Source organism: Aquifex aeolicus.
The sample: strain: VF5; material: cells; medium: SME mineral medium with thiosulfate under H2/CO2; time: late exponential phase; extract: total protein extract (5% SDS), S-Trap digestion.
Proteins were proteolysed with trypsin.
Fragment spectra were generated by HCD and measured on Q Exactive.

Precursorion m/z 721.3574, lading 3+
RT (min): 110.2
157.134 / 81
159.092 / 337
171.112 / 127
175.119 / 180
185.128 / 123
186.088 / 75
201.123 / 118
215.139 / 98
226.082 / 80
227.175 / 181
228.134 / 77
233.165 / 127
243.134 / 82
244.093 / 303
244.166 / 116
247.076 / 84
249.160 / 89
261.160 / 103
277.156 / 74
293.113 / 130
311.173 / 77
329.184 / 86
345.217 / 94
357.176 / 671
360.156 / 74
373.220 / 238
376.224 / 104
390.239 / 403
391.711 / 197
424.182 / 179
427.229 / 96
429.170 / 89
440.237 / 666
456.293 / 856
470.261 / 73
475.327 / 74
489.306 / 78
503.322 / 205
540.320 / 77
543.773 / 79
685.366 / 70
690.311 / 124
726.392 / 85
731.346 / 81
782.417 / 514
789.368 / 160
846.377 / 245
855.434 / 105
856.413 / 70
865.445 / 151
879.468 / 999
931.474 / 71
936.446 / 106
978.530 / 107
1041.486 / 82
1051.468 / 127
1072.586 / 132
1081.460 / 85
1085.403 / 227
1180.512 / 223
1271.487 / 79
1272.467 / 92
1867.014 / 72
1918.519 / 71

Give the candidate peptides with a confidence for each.
LAGQGLWEGENQPPNDPAIR
How sure: 0.99

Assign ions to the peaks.
y8 = 879.468; y4 = 456.293; y8(2+) = 440.237; y7 = 782.417; immonium W = 159.092; int. EN = 244.093; y7(2+) = 391.711; y1 = 175.119; int. PPND = 424.182; int. GL = 171.112; b2 = 185.128; b8 = 855.434; b5 = 427.229; int. GENQ = 429.170; b7 = 726.392; a2 = 157.134; int. EN-H2O = 226.082; b6 = 540.320; int. GQ = 186.088; y5-H2O(2+) = 277.156; y6 = 685.366

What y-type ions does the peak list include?
y1, y4, y6, y7 and y8.

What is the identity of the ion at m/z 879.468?
The m/z 879.468 peak is y8, meaning the last 8 residues (PPNDPAIR), charge 1+.